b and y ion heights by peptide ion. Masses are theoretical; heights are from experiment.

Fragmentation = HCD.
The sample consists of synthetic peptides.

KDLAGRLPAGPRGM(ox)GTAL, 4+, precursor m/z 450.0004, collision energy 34
  (132.102 : 100) (y1)
  (203.139 : 27) (y2)
  (243.140 : 1) (b5^2)
  (244.129 : 11) (b2)
  (321.190 : 3) (b6^2)
  (357.213 : 4) (b3)
  (361.208 : 1) (y4)
  (377.732 : 9) (b7^2)
  (426.259 : 2) (b8^2)
  (428.250 : 2) (b4)
  (430.586 : 7) (b13^3)
  (461.777 : 2) (b9^2)
  (479.598 : 6) (b14^3)
  (490.288 : 4) (b10^2)
  (498.605 : 11) (b15^3)
  (518.624 : 1) (y16^3)
  (532.288 : 23) (b16^3)
  (538.814 : 1) (b11^2)
  (555.967 : 5) (b17^3)
  (556.966 : 1) (y17^3)
  (578.811 : 3) (y12^2)
  (720.891 : 6) (y15^2)
  (747.404 : 7) (b15^2)
  (777.433 : 1) (y16^2)
  (797.928 : 7) (b16^2)

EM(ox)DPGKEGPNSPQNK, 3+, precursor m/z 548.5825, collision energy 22
  (147.113 : 1) (y1)
  (243.637 : 2) (y4^2)
  (261.156 : 2) (y2)
  (277.085 : 6) (b2)
  (287.153 : 2) (y5^2)
  (389.214 : 1) (y3)
  (392.112 : 4) (b3)
  (392.701 : 10) (y7^2)
  (402.166 : 1) (b7^2)
  (421.212 : 5) (y8^2)
  (430.676 : 1) (b8^2)
  (479.203 : 1) (b9^2)
  (485.733 : 4) (y9^2)
  (486.267 : 11) (y4)
  (536.224 : 1) (b10^2)
  (549.781 : 3) (y10^2)
  (573.299 : 6) (y5)
  (578.291 : 16) (y11^2)
  (579.740 : 1) (b11^2)
  (626.818 : 100) (y12^2)
  (674.281 : 1) (b6)
  (684.331 : 51) (y13^2)
  (687.342 : 4) (y6)
  (692.296 : 1) (b13^2)
  (749.317 : 1) (b14^2)
  (757.849 : 1) (y14^2)
  (784.395 : 2) (y7)
  (803.324 : 1) (b7)
  (841.416 : 1) (y8)
  (860.345 : 1) (b8)
  (970.459 : 1) (y9)

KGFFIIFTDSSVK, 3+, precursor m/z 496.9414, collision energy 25
  (147.113 : 2) (y1)
  (186.124 : 1) (b2)
  (246.181 : 1) (y2)
  (268.140 : 1) (y5^2)
  (297.176 : 1) (b5^2)
  (318.664 : 4) (y6^2)
  (333.192 : 2) (b3)
  (333.213 : 1) (y3)
  (353.718 : 2) (b6^2)
  (392.198 : 16) (y7^2)
  (420.245 : 8) (y4)
  (448.740 : 3) (y8^2)
  (477.776 : 1) (b8^2)
  (480.261 : 24) (b4)
  (535.272 : 21) (y5)
  (593.345 : 100) (b5)
  (636.320 : 54) (y6)
  (652.350 : 1) (y11^2)
  (706.429 : 47) (b6)
  (783.388 : 80) (y7)
  (853.497 : 6) (b7)
  (896.472 : 11) (y8)

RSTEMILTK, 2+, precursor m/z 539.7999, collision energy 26
  (147.113 : 40) (y1)
  (248.160 : 67) (y2)
  (359.681 : 7) (b6^2)
  (361.245 : 22) (y3)
  (416.223 : 8) (b7^2)
  (466.747 : 14) (b8^2)
  (474.231 : 10) (b4)
  (474.329 : 3) (y4)
  (605.271 : 28) (b5)
  (605.369 : 4) (y5)
  (718.355 : 81) (b6)
  (831.439 : 100) (b7)
  (922.491 : 3) (y8)
  (932.487 : 54) (b8)